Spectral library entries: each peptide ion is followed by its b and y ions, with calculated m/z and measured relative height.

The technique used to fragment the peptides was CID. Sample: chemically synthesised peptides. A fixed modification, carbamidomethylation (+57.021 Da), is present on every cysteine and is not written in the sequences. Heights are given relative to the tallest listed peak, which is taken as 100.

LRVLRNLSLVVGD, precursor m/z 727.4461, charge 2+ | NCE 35
Mz 1184.700; h 28; label y(11)+ / Mz 1164.758; h 5; label b(10)+ / Mz 1085.631; h 10; label y(10)+ / Mz 1065.689; h 5; label b(9)+ / Mz 972.547; h 5; label y(9)+ /
Mz 752.489; h 5; label b(6)+ / Mz 660.927; h 62; label b(12)++ / Mz 638.446; h 15; label b(5)+ / Mz 632.417; h 100; label b(11)++ / Mz 582.882; h 97; label b(10)++ /
Mz 533.348; h 72; label b(9)++ / Mz 502.287; h 5; label y(5)+ / Mz 482.345; h 5; label b(4)+ / Mz 476.806; h 21; label b(8)++ / Mz 433.290; h 5; label b(7)++ /
Mz 376.748; h 8; label b(6)++ / Mz 369.261; h 5; label b(3)+ / Mz 290.135; h 5; label y(3)+ / Mz 270.192; h 8; label b(2)+

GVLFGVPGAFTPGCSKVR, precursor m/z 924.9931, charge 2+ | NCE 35
Mz 1432.737; h 3; label y(14)+ / Mz 1375.715; h 1; label y(13)+ / Mz 1276.647; h 100; label y(12)+ / Mz 1179.594; h 3; label y(11)+ / Mz 1122.572; h 8; label y(10)+ /
Mz 1051.535; h 8; label y(9)+ / Mz 1046.567; h 4; label b(11)+ / Mz 945.519; h 3; label b(10)+ / Mz 904.467; h 8; label y(8)+ / Mz 896.482; h 2; label y(17)++ /
Mz 846.948; h 6; label y(16)++ / Mz 803.419; h 18; label y(7)+ / Mz 798.451; h 4; label b(9)+ / Mz 790.406; h 10; label y(15)++ / Mz 716.872; h 4; label y(14)++ /
Mz 706.366; h 1; label y(6)+ / Mz 688.361; h 6; label y(13)++ / Mz 638.827; h 30; label y(12)++ / Mz 573.340; h 12; label b(6)+ / Mz 561.790; h 1; label y(10)++ /
Mz 474.271; h 6; label b(5)+

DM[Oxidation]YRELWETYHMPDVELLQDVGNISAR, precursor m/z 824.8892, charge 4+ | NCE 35
Mz 1426.139; h 3; label b(23)++ / Mz 1340.607; h 2; label b(21)++ / Mz 1291.072; h 25; label b(20)++ / Mz 1233.559; h 9; label b(19)++ / Mz 1185.659; h 1; label y(11)+ /
Mz 1169.530; h 51; label b(18)++ / Mz 1144.055; h 1; label y(20)++ / Mz 1139.483; h 2; label b(8)+ / Mz 1112.988; h 96; label b(17)++ / Mz 1079.533; h 2; label y(19)++ /
Mz 1072.575; h 5; label y(10)+ / Mz 1056.446; h 76; label b(16)++ / Mz 1041.479; h 5; label b(26)+++ / Mz 1029.010; h 2; label y(18)++ / Mz 1017.800; h 40; label b(25)+++ /
Mz 1012.162; h 14; label y(25)+++ / Mz 1010.440; h 1; label b(7)+ / Mz 991.924; h 23; label b(15)++ / Mz 988.790; h 100; label b(24)+++ / Mz 959.490; h 27; label y(9)+ /
Mz 957.808; h 4; label y(24)+++ / Mz 951.095; h 11; label b(23)+++ / Mz 947.478; h 2; label y(17)++ / Mz 942.390; h 13; label b(14)++ / Mz 913.081; h 5; label b(22)+++ /
Mz 905.774; h 2; label y(23)+++ / Mz 894.073; h 15; label b(21)+++ / Mz 884.877; h 3; label b(13)++ / Mz 878.949; h 3; label y(16)++ / Mz 862.760; h 2; label y(22)+++ /
Mz 861.051; h 28; label b(20)+++ / Mz 836.350; h 4; label b(12)++ / Mz 831.432; h 8; label y(8)+ / Mz 813.428; h 9; label y(15)++ / Mz 780.022; h 33; label b(18)+++ /
Mz 770.830; h 5; label b(11)++ / Mz 763.039; h 4; label y(20)+++ / Mz 742.327; h 23; label b(17)+++ / Mz 720.025; h 7; label y(19)+++ / Mz 716.405; h 24; label y(7)+ /
Mz 711.277; h 2; label b(5)+ / Mz 707.388; h 2; label y(13)++ / Mz 704.633; h 23; label b(16)+++ / Mz 702.300; h 4; label b(10)++ / Mz 686.342; h 2; label y(18)+++ /
Mz 661.619; h 5; label b(15)+++ / Mz 657.854; h 2; label y(12)++ / Mz 631.988; h 2; label y(17)+++ / Mz 628.596; h 3; label b(14)+++ / Mz 620.769; h 2; label b(9)++ /
Mz 617.337; h 64; label y(6)+ / Mz 593.333; h 2; label y(11)++ / Mz 582.234; h 2; label b(4)+ / Mz 560.315; h 15; label y(5)+ / Mz 557.903; h 2; label b(12)+++ /
Mz 536.791; h 2; label y(10)++ / Mz 480.249; h 8; label y(9)++ / Mz 446.272; h 5; label y(4)+ / Mz 426.133; h 1; label b(3)+ / Mz 358.706; h 2; label y(7)++ /
Mz 333.188; h 12; label y(3)+ / Mz 246.156; h 4; label y(2)+

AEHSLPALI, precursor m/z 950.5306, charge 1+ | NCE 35
Mz 819.436; h 100; label b(8)+ / Mz 750.451; h 17; label y(7)+ / Mz 706.352; h 17; label b(7)+ / Mz 635.315; h 3; label b(6)+ / Mz 613.392; h 1; label y(6)+ /
Mz 538.262; h 75; label b(5)+ / Mz 526.360; h 6; label y(5)+ / Mz 425.178; h 8; label b(4)+ / Mz 413.276; h 8; label y(4)+ / Mz 338.146; h 7; label b(3)+

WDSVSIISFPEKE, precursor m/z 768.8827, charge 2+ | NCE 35
Mz 1389.705; h 2; label b(12)+ / Mz 1350.679; h 3; label y(12)+ / Mz 1261.610; h 7; label b(11)+ / Mz 1235.652; h 26; label y(11)+ / Mz 1148.620; h 7; label y(10)+ /
Mz 1132.567; h 1; label b(10)+ / Mz 1049.551; h 48; label y(9)+ / Mz 1035.515; h 11; label b(9)+ / Mz 962.519; h 16; label y(8)+ / Mz 888.446; h 8; label b(8)+ /
Mz 849.435; h 44; label y(7)+ / Mz 801.414; h 6; label b(7)+ / Mz 736.351; h 100; label y(6)+ / Mz 695.356; h 32; label b(12)++ / Mz 688.330; h 11; label b(6)+ /
Mz 675.843; h 4; label y(12)++ / Mz 649.319; h 36; label y(5)+ / Mz 618.330; h 2; label y(11)++ / Mz 575.246; h 4; label b(5)+ / Mz 525.279; h 3; label y(9)++ /
Mz 502.251; h 69; label y(4)+ / Mz 488.214; h 4; label b(4)+ / Mz 481.763; h 1; label y(8)++ / Mz 425.221; h 3; label y(7)++ / Mz 405.198; h 3; label y(3)+ /
Mz 389.146; h 7; label b(3)+ / Mz 302.114; h 9; label b(2)+ / Mz 276.155; h 7; label y(2)+

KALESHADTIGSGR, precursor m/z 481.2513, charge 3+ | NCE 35
Mz 953.469; h 2; label b(9)+ / Mz 852.421; h 2; label b(8)+ / Mz 776.390; h 16; label y(8)+ / Mz 705.353; h 24; label y(7)+ / Mz 666.357; h 8; label b(6)+ /
Mz 657.326; h 100; label y(13)++ / Mz 621.807; h 35; label y(12)++ / Mz 590.326; h 28; label y(6)+ / Mz 565.265; h 6; label y(11)++ / Mz 562.291; h 3; label b(11)++ /
Mz 533.780; h 21; label b(10)++ / Mz 529.298; h 2; label b(5)+ / Mz 500.744; h 25; label y(10)++ / Mz 489.278; h 19; label y(5)+ / Mz 457.228; h 3; label y(9)++ /
Mz 442.266; h 7; label b(4)+ / Mz 426.714; h 36; label b(8)++ / Mz 376.194; h 63; label y(4)+ / Mz 369.201; h 13; label b(7)++ / Mz 333.682; h 19; label b(6)++ /
Mz 319.172; h 13; label y(3)+ / Mz 313.223; h 1; label b(3)+ / Mz 295.666; h 3; label y(6)++ / Mz 232.140; h 1; label y(2)+ / Mz 200.139; h 1; label b(2)+

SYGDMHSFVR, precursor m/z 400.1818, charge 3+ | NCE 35
Mz 556.253; h 7; label y(9)++ / Mz 508.288; h 1; label y(4)+ / Mz 474.721; h 100; label y(8)++ / Mz 446.211; h 2; label y(7)++ / Mz 423.151; h 2; label b(4)+ /
Mz 388.697; h 15; label y(6)++ / Mz 251.103; h 15; label b(2)+

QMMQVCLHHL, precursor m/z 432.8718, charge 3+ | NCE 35
Mz 778.304; h 5; label b(6)+ / Mz 679.334; h 31; label y(5)+ / Mz 618.274; h 2; label b(5)+ / Mz 584.775; h 5; label y(9)++ / Mz 583.257; h 23; label b(9)++ /
Mz 519.205; h 100; label b(4)+ / Mz 453.734; h 32; label y(7)++ / Mz 406.220; h 23; label y(3)+ / Mz 391.147; h 3; label b(3)+ / Mz 340.171; h 46; label y(5)++ /
Mz 269.161; h 10; label y(2)+ / Mz 260.106; h 16; label b(2)+ / Mz 203.614; h 3; label y(3)++ / Mz 132.102; h 5; label y(1)+

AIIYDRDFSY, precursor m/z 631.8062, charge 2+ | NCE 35
Mz 1081.531; h 48; label b(9)+ / Mz 1078.484; h 61; label y(8)+ / Mz 994.499; h 59; label b(8)+ / Mz 965.400; h 83; label y(7)+ / Mz 847.431; h 8; label b(7)+ /
Mz 802.337; h 36; label y(6)+ / Mz 732.404; h 8; label b(6)+ / Mz 687.310; h 9; label y(5)+ / Mz 596.288; h 3; label y(9)++ / Mz 576.303; h 4; label b(5)+ /
Mz 541.269; h 23; label b(9)++ / Mz 539.746; h 100; label y(8)++ / Mz 531.209; h 12; label y(4)+ / Mz 497.753; h 5; label b(8)++ / Mz 483.204; h 6; label y(7)++ /
Mz 461.276; h 6; label b(4)+ / Mz 416.182; h 5; label y(3)+ / Mz 298.213; h 20; label b(3)+ / Mz 269.113; h 34; label y(2)+ / Mz 185.128; h 8; label b(2)+ /
Mz 182.081; h 8; label y(1)+

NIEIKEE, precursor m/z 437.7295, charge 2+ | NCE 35
Mz 727.398; h 2; label b(6)+ / Mz 647.325; h 100; label y(5)+ / Mz 518.282; h 16; label y(4)+ / Mz 470.261; h 3; label b(4)+ / Mz 405.198; h 7; label y(3)+ /
Mz 380.708; h 6; label y(6)++ / Mz 364.203; h 2; label b(6)++ / Mz 357.177; h 9; label b(3)+ / Mz 228.134; h 33; label b(2)+

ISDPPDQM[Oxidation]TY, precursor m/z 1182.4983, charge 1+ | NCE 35
Mz 1069.414; h 1; label y(9)+ / Mz 1001.424; h 14; label b(9)+ / Mz 982.382; h 24; label y(8)+ / Mz 900.377; h 12; label b(8)+ / Mz 867.355; h 100; label y(7)+ /
Mz 770.303; h 5; label y(6)+ / Mz 753.341; h 11; label b(7)+ / Mz 558.223; h 2; label y(4)+

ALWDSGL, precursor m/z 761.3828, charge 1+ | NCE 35
Mz 690.346; h 2; label y(6)+ / Mz 630.288; h 100; label b(6)+ / Mz 577.262; h 86; label y(5)+ / Mz 573.267; h 100; label b(5)+ / Mz 486.235; h 51; label b(4)+ /
Mz 391.182; h 10; label y(4)+ / Mz 371.208; h 20; label b(3)+ / Mz 276.155; h 3; label y(3)+

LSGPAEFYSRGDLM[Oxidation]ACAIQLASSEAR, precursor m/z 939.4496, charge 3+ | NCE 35
Mz 1955.899; h 2; label b(18)+ / Mz 1842.815; h 4; label b(17)+ / Mz 1708.799; h 1; label y(16)+ / Mz 1611.747; h 3; label b(15)+ / Mz 1540.710; h 4; label b(14)+ /
Mz 1536.751; h 2; label y(14)+ / Mz 1423.667; h 4; label y(13)+ / Mz 1393.675; h 11; label b(13)+ / Mz 1352.129; h 4; label y(25)++ / Mz 1321.615; h 8; label b(25)++ /
Mz 1308.613; h 12; label y(24)++ / Mz 1286.096; h 3; label b(24)++ / Mz 1280.591; h 18; label b(12)+ / Mz 1280.102; h 6; label y(23)++ / Mz 1276.631; h 20; label y(12)+ /
Mz 1231.576; h 6; label y(22)++ / Mz 1221.575; h 13; label b(23)++ / Mz 1205.594; h 20; label y(11)+ / Mz 1196.057; h 14; label y(21)++ / Mz 1178.059; h 21; label b(22)++ /
Mz 1165.564; h 1; label b(11)+ / Mz 1134.543; h 49; label b(21)++ / Mz 1131.536; h 63; label y(20)++ / Mz 1108.542; h 11; label b(10)+ / Mz 1099.024; h 77; label b(20)++ /
Mz 1058.001; h 47; label y(19)++ / Mz 1045.564; h 29; label y(10)+ / Mz 1042.482; h 60; label b(19)++ / Mz 978.453; h 55; label b(18)++ / Mz 976.470; h 28; label y(18)++ /
Mz 974.527; h 45; label y(9)+ / Mz 952.441; h 3; label b(9)+ / Mz 932.954; h 3; label y(17)++ / Mz 921.911; h 58; label b(17)++ / Mz 886.393; h 26; label b(16)++ /
Mz 865.409; h 11; label b(8)+ / Mz 861.442; h 100; label y(8)+ / Mz 854.903; h 13; label y(16)++ / Mz 806.377; h 13; label b(15)++ / Mz 770.859; h 16; label b(14)++ /
Mz 768.879; h 12; label y(14)++ / Mz 733.384; h 59; label y(7)+ / Mz 712.337; h 13; label y(13)++ / Mz 702.346; h 4; label b(7)+ / Mz 697.341; h 5; label b(13)++ /
Mz 640.799; h 4; label b(12)++ / Mz 638.819; h 2; label y(12)++ / Mz 620.300; h 94; label y(6)+ / Mz 603.301; h 4; label y(11)++ / Mz 555.277; h 9; label b(6)+ /
Mz 549.263; h 66; label y(5)+ / Mz 487.767; h 3; label y(9)++ / Mz 462.231; h 18; label y(4)+ / Mz 426.235; h 4; label b(5)+ / Mz 375.199; h 6; label y(3)+ /
Mz 355.198; h 2; label b(4)+